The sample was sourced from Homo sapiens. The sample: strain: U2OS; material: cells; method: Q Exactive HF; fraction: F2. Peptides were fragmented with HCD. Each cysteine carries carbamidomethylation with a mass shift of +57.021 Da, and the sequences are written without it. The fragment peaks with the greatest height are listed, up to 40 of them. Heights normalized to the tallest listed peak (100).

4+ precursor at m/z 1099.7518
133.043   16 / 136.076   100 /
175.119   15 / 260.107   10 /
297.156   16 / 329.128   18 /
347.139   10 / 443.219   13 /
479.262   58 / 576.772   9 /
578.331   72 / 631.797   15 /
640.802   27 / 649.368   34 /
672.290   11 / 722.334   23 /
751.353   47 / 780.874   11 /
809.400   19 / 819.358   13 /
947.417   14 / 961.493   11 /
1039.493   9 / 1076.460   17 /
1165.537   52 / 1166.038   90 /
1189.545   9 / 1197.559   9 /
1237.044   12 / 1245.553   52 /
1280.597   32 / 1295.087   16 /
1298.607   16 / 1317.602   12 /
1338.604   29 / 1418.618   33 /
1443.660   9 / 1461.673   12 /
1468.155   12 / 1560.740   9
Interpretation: AGPPGVVACTEGTTYVCSVCPAKFDQIEQFNDHMRMHVS (confidence 0.90)
Modifications: only the fixed ones | Precursor mass error: +3.2 ppm | Source protein: Zinc finger and BTB domain-containing protein 20 (ZBTB20, Q9HC78) | Protein positions: 701-739
Peaks accounted for:
133.043   16 "imm(C(cam))" / 136.076   100 "imm(Y)" /
175.119   15 "unassigned" / 260.107   10 "VC internal" /
297.156   16 "unassigned" / 329.128   18 "CPA internal" /
347.139   10 "VCS internal" / 443.219   13 "unassigned" /
479.262   58 "b6+" / 576.772   9 "unassigned" /
578.331   72 "b7+" / 631.797   15 "unassigned" /
640.802   27 "unassigned" / 649.368   34 "b8+" /
672.290   11 "unassigned" / 722.334   23 "unassigned" /
751.353   47 "unassigned" / 780.874   11 "unassigned" /
809.400   19 "b9+" / 819.358   13 "unassigned" /
947.417   14 "unassigned" / 961.493   11 "unassigned" /
1039.493   9 "b11+" / 1076.460   17 "unassigned" /
1165.537   52 "y19++" / 1166.038   90 "y19++ iso1" /
1189.545   9 "unassigned" / 1197.559   9 "b13+" /
1237.044   12 "y20-NH3++" / 1245.553   52 "y20++" /
1280.597   32 "b14-H2O+" / 1295.087   16 "y21++" /
1298.607   16 "b14+" / 1317.602   12 "unassigned" /
1338.604   29 "y22++" / 1418.618   33 "y23++" /
1443.660   9 "b15-H2O+" / 1461.673   12 "b15+" /
1468.155   12 "y24++" / 1560.740   9 "b16+"